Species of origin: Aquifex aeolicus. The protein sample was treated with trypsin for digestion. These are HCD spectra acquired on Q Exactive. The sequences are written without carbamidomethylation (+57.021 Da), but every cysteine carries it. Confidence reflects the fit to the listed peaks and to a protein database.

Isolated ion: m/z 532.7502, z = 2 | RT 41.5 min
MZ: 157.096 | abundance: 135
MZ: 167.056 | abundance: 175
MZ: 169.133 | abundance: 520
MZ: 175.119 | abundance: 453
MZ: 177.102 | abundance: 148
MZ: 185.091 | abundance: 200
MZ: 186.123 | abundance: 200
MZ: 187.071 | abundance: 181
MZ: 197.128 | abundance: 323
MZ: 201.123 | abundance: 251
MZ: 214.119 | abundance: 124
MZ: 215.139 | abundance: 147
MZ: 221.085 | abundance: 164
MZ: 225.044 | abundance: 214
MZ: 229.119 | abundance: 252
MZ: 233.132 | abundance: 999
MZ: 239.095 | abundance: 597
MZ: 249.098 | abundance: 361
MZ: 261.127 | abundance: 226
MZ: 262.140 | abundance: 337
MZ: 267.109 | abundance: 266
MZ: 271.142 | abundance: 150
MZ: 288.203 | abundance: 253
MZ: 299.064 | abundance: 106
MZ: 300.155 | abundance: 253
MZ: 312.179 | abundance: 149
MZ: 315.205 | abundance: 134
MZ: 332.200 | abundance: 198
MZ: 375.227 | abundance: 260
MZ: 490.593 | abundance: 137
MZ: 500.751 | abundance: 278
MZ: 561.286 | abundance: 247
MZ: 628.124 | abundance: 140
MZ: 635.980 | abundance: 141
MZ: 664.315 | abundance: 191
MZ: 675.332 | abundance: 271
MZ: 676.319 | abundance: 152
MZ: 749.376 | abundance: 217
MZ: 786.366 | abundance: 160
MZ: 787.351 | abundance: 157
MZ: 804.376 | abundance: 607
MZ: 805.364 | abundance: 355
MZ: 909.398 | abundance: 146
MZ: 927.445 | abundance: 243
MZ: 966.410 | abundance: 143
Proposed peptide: M(ox)IENGEIDK
Assignment confidence: 99%
Modifications: oxidation on M1
Elemental formula: C43H73N11O18S
Mass error: +0.3 ppm
Bonds covered: 5 of 8
Protein match: Small ribosomal subunit protein bS20 (rpsT, O67643)
Residues: 38-46
Organism: Aquifex aeolicus
Precursor neutral mass: 1063.486 Da
Peak assignments: b2-CH4SO at 197.13, a2 at 233.13, b2 at 261.13, y2 at 262.14, int. GEI at 300.16, y3 at 375.23, prec-CH4SO++ at 500.75, y5 at 561.29, y6 at 675.33, y7-H2O at 786.37, y7-NH3 at 787.35, y7 at 804.38